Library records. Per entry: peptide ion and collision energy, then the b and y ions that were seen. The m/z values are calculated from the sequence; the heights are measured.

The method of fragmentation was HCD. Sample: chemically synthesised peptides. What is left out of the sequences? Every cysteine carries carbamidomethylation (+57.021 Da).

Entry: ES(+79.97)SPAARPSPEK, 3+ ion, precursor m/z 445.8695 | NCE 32
<476.764, 100> y9^2
<428.238, 41> y8^2
<392.719, 18> y7^2
<147.113, 17> y1
<855.468, 10> y8
<373.208, 8> y3
<784.431, 7> y7
<520.280, 6> y10^2
<557.293, 6> y5
<357.201, 4> y6^2
<952.521, 3> y9
<460.240, 2> y4
<297.048, 1> b2
<713.394, 1> y6

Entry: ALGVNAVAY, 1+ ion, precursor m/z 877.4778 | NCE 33
<526.298, 100> b6
<242.150, 60> b3
<455.261, 38> b5
<341.218, 25> b4
<625.367, 24> b7
<185.128, 18> b2
<253.118, 9> y2
<182.081, 5> y1
<696.404, 5> b8
<352.187, 4> y3
<423.224, 2> y4

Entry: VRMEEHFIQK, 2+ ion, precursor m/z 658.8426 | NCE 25
<585.790, 100> b9^2
<1042.514, 60> b8
<465.219, 42> b7^2
<275.171, 35> y2
<521.761, 30> b8^2
<929.430, 23> b7
<388.255, 19> y3
<782.361, 19> b6
<391.684, 17> b6^2
<645.302, 16> b5
<672.383, 14> y5
<1170.572, 12> b9
<535.324, 11> y4
<147.113, 9> y1
<516.260, 9> b4
<1061.508, 7> y8
<801.425, 5> y6
<256.177, 3> b2

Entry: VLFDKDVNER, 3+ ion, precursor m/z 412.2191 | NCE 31
<632.300, 100> y5
<511.749, 68> y8^2
<517.273, 56> y4
<875.422, 47> y7
<760.395, 44> y6
<438.215, 43> y7^2
<380.701, 40> y6^2
<175.119, 32> y1
<418.204, 25> y3
<213.160, 13> b2
<568.291, 10> y9^2
<304.162, 4> y2

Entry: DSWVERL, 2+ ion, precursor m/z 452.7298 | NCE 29
<516.314, 100> y4
<417.246, 46> y3
<702.393, 38> y5
<351.700, 15> y5^2
<203.066, 12> b2
<288.203, 8> y2
<389.146, 6> b3
<132.102, 2> y1
<395.216, 1> y6^2

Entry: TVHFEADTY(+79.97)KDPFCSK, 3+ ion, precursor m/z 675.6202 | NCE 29
<638.297, 100> y5
<912.869, 48> y14^2
<338.182, 44> b3
<844.339, 44> y13^2
<694.282, 33> b11^2
<753.324, 27> y6
<613.252, 21> y9^2
<394.175, 18> y3
<234.145, 15> y2
<201.123, 14> b2
<770.805, 14> y12^2
<800.357, 14> b7
<147.113, 12> y1
<706.284, 11> y11^2
<881.419, 8> y7
<441.213, 5> y7^2
<485.251, 5> b4
<562.728, 5> y8^2
<614.293, 5> b5
<816.343, 5> b13^2
<1144.435, 5> b9

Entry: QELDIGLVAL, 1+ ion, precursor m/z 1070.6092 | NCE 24
<868.477, 100> b8
<939.515, 61> b9
<769.409, 42> b7
<599.304, 20> b5
<656.325, 16> b6
<486.219, 15> b4
<371.193, 4> b3
<585.397, 4> y6

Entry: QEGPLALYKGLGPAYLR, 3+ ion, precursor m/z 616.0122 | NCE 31
<846.483, 100> y8
<676.378, 79> y6
<661.385, 52> y12^2
<619.356, 40> y5
<794.964, 40> y15^2
<487.793, 37> y9^2
<569.324, 29> y10^2
<625.866, 28> y11^2
<974.578, 26> y9
<175.119, 20> y1
<789.462, 17> y7
<258.108, 15> b2
<310.182, 14> y5^2
<717.927, 14> y13^2
<766.453, 13> y14^2
<1137.641, 13> y10
<522.303, 11> y4
<859.485, 9> y16^2
<338.692, 8> y6^2
<451.266, 8> y3
<288.203, 5> y2
<1250.726, 4> y11
<315.130, 3> b3
<872.451, 3> b8
<412.183, 2> b4
<525.267, 2> b5
<596.304, 2> b6